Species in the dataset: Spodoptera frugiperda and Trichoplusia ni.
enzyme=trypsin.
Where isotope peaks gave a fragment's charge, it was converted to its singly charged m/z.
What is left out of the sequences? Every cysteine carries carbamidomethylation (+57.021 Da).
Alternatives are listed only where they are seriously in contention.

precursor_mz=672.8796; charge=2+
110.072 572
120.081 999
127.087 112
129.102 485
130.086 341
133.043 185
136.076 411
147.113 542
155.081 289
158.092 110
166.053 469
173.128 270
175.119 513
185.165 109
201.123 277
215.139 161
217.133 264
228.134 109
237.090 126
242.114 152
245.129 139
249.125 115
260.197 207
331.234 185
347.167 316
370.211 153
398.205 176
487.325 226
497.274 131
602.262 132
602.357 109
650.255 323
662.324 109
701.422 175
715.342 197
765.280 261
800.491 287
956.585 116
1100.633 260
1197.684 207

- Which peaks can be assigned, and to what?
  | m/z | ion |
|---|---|
| 147.11 | y1 |
| 260.20 | y2 |
| 331.23 | y3 |
| 487.33 | y5 |
| 602.36 | y6 |
| 701.42 | y7 |
| 800.49 | y8 |
| 956.59 | y10 |
| 1100.63 | y12 |
| 1197.68 | y13 |
| 245.13 | b2 |
| 129.10 | y1-H2O |
| 130.09 | y1-NH3 |
| 217.13 | a2 |
| 228.13 | int GVA |
| 242.11 | int PGS |
| 398.21 | int PGSGV |
| 497.27 | int PGSGVV |
| 120.08 | Imm-F |

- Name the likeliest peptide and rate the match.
  FPGSGVVVN(deam)GVAIK (confidence 99%)